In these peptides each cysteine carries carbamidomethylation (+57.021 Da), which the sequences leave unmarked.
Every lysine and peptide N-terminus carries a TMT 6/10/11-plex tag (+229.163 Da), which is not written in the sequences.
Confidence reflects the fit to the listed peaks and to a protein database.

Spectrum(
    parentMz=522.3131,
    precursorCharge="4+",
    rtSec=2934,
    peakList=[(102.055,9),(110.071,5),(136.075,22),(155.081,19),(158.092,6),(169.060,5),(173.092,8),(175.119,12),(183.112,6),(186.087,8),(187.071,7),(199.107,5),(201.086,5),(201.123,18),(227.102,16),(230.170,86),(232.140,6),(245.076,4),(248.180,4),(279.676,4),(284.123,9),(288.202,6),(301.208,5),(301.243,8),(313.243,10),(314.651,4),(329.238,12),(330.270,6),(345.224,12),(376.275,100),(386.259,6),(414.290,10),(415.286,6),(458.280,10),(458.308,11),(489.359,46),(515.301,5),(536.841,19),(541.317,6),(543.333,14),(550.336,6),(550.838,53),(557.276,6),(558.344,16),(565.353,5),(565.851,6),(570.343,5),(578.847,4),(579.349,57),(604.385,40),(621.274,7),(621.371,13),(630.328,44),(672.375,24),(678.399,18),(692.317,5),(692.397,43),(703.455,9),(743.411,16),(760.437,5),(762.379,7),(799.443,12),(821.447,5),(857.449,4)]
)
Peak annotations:
376.275  y1+
489.359  y2+
604.385  y3+
703.455  y4+
329.238  b1+
458.280  b2+
515.301  b3+
630.328  b4+
743.411  b5+
550.838  b6++
579.349  b7++
692.397  b9++
799.443  b11++
570.343  b7-H2O++
301.243  a1+
155.081  internal GP
169.060  internal EG-H2O
187.071  internal EG
199.107  internal PE-CO
227.102  internal PE
284.123  internal GPE
415.286  internal KG
102.055  E immonium
230.170  whole tag
Putative peptide: VEGDIKGPEVDIK (50%); VEGDLKGPEVDIK (50%)
Observed mass: 2085.223 Da

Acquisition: The sample comes from Mus musculus. Digest: trypsin. Note that the data were acquired on Q Exactive Plus with HCD fragmentation.